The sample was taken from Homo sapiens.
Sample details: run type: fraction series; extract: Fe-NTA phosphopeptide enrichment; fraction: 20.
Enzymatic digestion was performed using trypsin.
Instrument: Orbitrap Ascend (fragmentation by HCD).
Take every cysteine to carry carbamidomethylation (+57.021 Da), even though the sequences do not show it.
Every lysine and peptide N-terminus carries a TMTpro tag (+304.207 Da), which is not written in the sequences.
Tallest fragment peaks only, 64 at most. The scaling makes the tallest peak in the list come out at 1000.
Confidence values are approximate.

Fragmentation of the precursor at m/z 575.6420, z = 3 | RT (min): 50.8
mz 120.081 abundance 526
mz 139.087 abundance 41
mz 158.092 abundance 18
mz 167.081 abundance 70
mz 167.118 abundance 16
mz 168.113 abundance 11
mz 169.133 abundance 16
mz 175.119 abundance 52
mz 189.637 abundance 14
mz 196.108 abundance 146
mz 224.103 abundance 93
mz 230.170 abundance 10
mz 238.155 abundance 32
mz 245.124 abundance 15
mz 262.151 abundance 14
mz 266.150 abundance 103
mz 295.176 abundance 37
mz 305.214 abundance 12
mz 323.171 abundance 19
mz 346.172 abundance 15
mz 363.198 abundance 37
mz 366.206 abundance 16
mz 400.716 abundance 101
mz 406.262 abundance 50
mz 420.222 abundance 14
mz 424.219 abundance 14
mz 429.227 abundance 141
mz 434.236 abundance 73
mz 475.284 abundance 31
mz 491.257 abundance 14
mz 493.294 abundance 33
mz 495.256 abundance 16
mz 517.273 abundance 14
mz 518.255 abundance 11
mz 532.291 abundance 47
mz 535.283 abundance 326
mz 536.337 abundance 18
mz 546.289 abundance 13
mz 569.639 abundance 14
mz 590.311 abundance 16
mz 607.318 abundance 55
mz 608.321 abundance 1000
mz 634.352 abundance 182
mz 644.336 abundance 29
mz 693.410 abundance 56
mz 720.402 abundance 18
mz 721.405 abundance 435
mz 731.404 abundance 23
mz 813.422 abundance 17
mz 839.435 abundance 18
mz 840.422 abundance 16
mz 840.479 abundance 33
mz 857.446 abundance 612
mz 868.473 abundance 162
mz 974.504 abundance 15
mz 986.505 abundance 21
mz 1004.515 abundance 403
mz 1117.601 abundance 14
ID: TSDIFGS(-18.01)PVTATSR - probable, 90%
Modifications: dehydration on S7; Calculated monoisotopic mass: 1723.9066 Da; Error: -1.4 ppm; Backbone bonds with an ion: 13 of 13; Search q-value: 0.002; Protein match: Jupiter microtubule associated homolog 2 (JPT2, Q9H910); Protein positions: 91-104; Neutral mass: 1723.904 Da; Residues the ladder does not order: none
Labelled peaks:
120.081	imm F
139.087	S(-18.01)P-CO internal
158.092	y1-NH3
167.081	S(-18.01)P internal
175.119	y1
224.103	GS(-18.01)P internal
245.124	y2-NH3
262.151	y2
266.150	S(-18.01)PV internal
305.214	whole tag
323.171	GS(-18.01)PV internal
346.172	y3-NH3
363.198	y3
366.206	y7(2+)
400.716	y8(2+)
406.262	b1
420.222	y9-H2O(2+)
429.227	y9(2+)
434.236	y4
475.284	b2-H2O
493.294	b2
517.273	y5-H2O
518.255	y5-NH3
535.283	y5
569.639	parent-H2O(3+)
590.311	b3-H2O
608.321	b3
634.352	y6
693.410	a4
721.405	b4
731.404	y7
839.435	y9-H2O
840.422	y9-NH3
840.479	a5
857.446	y9
868.473	b5
986.505	y10-H2O
1004.515	y10
1117.601	y11